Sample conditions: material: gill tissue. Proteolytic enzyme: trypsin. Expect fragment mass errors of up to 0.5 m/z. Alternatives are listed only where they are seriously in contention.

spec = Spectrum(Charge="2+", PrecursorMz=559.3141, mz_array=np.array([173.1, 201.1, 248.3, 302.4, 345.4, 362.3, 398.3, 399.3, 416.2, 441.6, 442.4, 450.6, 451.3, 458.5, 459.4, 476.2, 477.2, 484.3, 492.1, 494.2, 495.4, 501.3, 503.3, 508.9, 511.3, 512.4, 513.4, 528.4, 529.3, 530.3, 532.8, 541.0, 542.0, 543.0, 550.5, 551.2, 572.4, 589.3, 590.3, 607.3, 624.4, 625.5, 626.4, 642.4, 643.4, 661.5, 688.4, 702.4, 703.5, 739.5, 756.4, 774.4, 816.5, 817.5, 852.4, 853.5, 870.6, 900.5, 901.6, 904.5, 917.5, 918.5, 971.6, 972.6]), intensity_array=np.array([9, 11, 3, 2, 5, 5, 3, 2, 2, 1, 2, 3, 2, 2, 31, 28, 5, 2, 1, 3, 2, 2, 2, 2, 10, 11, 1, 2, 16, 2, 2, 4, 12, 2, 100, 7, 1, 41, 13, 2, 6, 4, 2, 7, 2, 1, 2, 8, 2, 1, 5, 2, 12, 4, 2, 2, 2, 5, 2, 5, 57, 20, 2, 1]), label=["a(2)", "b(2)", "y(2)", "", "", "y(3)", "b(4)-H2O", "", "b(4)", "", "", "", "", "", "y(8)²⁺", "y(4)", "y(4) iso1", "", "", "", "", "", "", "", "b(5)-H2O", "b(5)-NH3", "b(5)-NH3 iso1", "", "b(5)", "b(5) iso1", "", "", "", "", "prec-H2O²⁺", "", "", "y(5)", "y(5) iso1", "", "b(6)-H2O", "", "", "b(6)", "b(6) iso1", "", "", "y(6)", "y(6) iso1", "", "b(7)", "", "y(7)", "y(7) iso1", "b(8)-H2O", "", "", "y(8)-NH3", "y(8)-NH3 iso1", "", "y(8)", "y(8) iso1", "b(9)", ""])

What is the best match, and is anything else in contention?
TVTNLINNTK
Match confidence: 99%
Other possibilities: none found

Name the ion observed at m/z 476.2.
The ion observed at m/z 476.2 is y(4). It represents the last 4 residues (NNTK), charge 1+.

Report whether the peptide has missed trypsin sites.
There are none.